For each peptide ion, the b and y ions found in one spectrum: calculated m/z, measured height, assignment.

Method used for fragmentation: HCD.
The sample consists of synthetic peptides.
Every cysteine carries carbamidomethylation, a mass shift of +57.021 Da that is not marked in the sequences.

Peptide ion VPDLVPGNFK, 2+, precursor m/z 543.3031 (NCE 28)
147.113 2 y1
197.128 6 b2
312.155 5 b3
425.239 20 b4
465.246 1 y4
493.769 100 y9 2+
524.308 7 b5
562.298 54 y5
661.367 12 y6
774.451 8 y7
889.478 17 y8
986.531 7 y9

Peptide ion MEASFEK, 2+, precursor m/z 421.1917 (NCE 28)
147.113 9 y1
261.090 31 b2
276.155 11 y2
332.127 3 b3
423.224 10 y3
510.256 16 y4
581.293 100 y5
710.336 82 y6

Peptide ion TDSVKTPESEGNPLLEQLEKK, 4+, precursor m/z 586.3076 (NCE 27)
147.113 5 y1
217.082 60 b2
275.208 7 y2
304.114 5 b3
365.193 1 b7 2+
403.182 1 b4
404.250 1 y3
429.714 3 b8 2+
444.263 2 y7 2+
473.230 1 b9 2+
495.603 3 y13 3+
517.334 2 y4
531.277 3 b5
549.332 20 y9 2+
566.262 2 b11 2+
570.968 11 y15 3+
604.651 3 y16 3+
606.353 2 y10 2+
623.283 7 b12 2+
632.325 6 b6
634.864 22 y11 2+
645.393 3 y5
647.349 23 y17 3+
680.372 6 y18 3+
699.385 9 y12 2+
709.383 100 y19 3+
728.352 1 b14 2+
729.378 2 b7
742.901 44 y13 2+
747.725 39 y20 3+
774.436 10 y6
807.423 6 y14 2+
855.949 38 y15 2+
858.420 4 b8
887.520 16 y7
906.473 18 y16 2+
970.520 6 y17 2+
1000.604 2 y8
1097.656 8 y9

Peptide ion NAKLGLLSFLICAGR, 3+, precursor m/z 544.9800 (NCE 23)
288.650 24 y5 2+
303.178 12 y3
345.192 9 y6 2+
355.732 6 b7 2+
399.248 15 b8 2+
418.726 15 y7 2+
462.242 9 y8 2+
463.208 56 y4
472.782 12 b9 2+
529.324 24 b10 2+
576.292 100 y5
597.372 9 b6
689.376 38 y6
710.456 15 b7
797.488 21 b8
836.445 15 y7
923.477 9 y8
944.556 29 b9
1057.641 12 b10

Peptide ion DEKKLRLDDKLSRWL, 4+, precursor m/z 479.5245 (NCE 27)
132.102 13 y1
245.077 9 b2
318.181 3 y2
337.703 22 y5 2+
371.868 1 b9 3+
385.730 1 b6 2+
401.750 12 y6 2+
414.566 16 b10 3+
442.272 10 b7 2+
452.261 25 b11 3+
459.264 70 y7 2+
472.277 9 y11 3+
474.282 7 y3
481.272 3 b12 3+
499.785 84 b8 2+
514.975 19 y12 3+
533.306 4 b13 3+
557.299 33 b9 2+
557.674 49 y13 3+
561.314 100 y4
595.332 6 b14 3+
600.688 3 y14 3+
621.346 46 b10 2+
674.398 39 y5
771.959 3 y12 2+

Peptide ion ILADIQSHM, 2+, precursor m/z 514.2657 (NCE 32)
227.175 36 b2
287.117 27 y2
298.213 3 b3
374.149 25 y3
413.239 4 b4
457.724 1 y8 2+
502.208 11 y4
615.292 20 y5
730.319 23 y6
801.356 100 y7
914.440 27 y8

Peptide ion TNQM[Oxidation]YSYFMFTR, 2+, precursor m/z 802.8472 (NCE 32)
175.119 27 y1
216.098 37 b2
276.167 27 y2
344.156 38 b3
423.235 44 y3
491.192 16 b4
554.276 42 y4
701.344 60 y5
864.407 56 y6
951.439 98 y7
1114.503 100 y8
1261.538 22 y9
1389.597 5 y10

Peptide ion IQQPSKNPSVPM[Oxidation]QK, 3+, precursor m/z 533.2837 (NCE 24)
242.150 58 b2
260.133 6 y4 2+
275.171 1 y2
353.184 2 y6 2+
370.208 23 b3
398.719 2 b7 2+
401.710 19 y7 2+
458.731 2 y8 2+
490.762 7 b9 2+
519.260 54 y4
522.779 5 y9 2+
540.296 3 b10 2+
566.295 3 y10 2+
614.821 100 y11 2+
618.328 10 y5
662.340 1 b12 2+
678.851 41 y12 2+
682.388 3 b6
705.360 5 y6
742.880 5 y13 2+
796.431 5 b7
802.413 11 y7
916.456 3 y8
980.516 1 b9
1079.584 1 b10